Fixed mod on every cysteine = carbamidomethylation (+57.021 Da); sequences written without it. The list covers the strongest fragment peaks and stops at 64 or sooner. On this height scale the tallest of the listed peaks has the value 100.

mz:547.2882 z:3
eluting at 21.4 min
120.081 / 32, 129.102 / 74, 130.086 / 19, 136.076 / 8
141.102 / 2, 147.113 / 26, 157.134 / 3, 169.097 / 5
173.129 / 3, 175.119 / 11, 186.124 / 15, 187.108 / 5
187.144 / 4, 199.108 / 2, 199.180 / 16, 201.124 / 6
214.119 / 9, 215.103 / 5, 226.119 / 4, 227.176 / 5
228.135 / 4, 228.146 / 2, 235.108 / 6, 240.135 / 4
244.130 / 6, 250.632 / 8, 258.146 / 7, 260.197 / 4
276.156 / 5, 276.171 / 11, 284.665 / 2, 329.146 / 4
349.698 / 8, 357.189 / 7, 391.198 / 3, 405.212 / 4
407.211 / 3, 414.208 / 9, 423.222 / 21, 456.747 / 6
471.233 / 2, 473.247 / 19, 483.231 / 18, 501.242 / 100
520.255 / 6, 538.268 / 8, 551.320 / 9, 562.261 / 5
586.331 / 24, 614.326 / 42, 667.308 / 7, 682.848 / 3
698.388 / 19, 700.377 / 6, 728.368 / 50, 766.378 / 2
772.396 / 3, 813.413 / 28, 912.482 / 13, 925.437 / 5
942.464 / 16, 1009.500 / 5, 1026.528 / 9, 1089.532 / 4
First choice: RAEGSINVDFKFEK
Probability: 99%
Chemical formula: C73H114N20O23; Calculated mass: 1638.8366 Da; Precursor mass error: +3.8 ppm; Bonds covered: 12 of 13; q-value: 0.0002; Protein match: Uncharacterized protein (RIL182_02787, C7GEF1); Measured neutral mass: 1638.843 Da; Order taken from the database: R1-A2
Interpreted peaks:
- y(1) +K, 147.113
- y(2) +E, 276.156
- y(3) +F, 423.222
- y(4) +K, 551.320
- y(5) +F, 698.388
- y(5)²⁺, 349.698
- y(6) +D, 813.413
- y(6)²⁺, 407.211
- y(7) +V, 912.482
- y(7)²⁺, 456.747
- y(8) +N, 1026.528
- b(2) +RA, 228.146
- b(3) +E, 357.189
- b(4) +G, 414.208
- b(5) +S, 501.242
- b(6) +I, 614.326
- b(7) +N, 728.368
- b(9) +VD, 942.464
- b(10) +F, 1089.532
- b(12)²⁺ +KF, 682.848
- y(1)-H2O, 129.102
- y(1)-NH3, 130.086
- y(2)-H2O, 258.146
- y(3)-H2O, 405.212
- y(8)-NH3, 1009.500
- b(5)-H2O, 483.231
- b(9)-NH3, 925.437
- a(5), 473.247
- a(6), 586.331
- a(7), 700.377
- int. SI-CO, 173.129
- int. NV-CO, 186.124
- int. VD-CO, 187.108
- int. SI, 201.124
- int. NV, 214.119
- int. VD, 215.103
- int. IN, 228.135
- int. FK, 276.171
- int. NVD, 329.146
- int. DFK, 391.198
- int. DFKF, 538.268
- immonium F, 120.081

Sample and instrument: In terms of species, the sample is from Roseburia intestinalis L1-82. Conditions of this sample: strain: L1-82; genome: PRJNA30005; medium: YCFA with 0.5% acetylated galactoglucomannan; time: mid-exponential phase. Enzymatic digestion was performed using trypsin. Fragmentation: HCD; instrument: Q Exactive.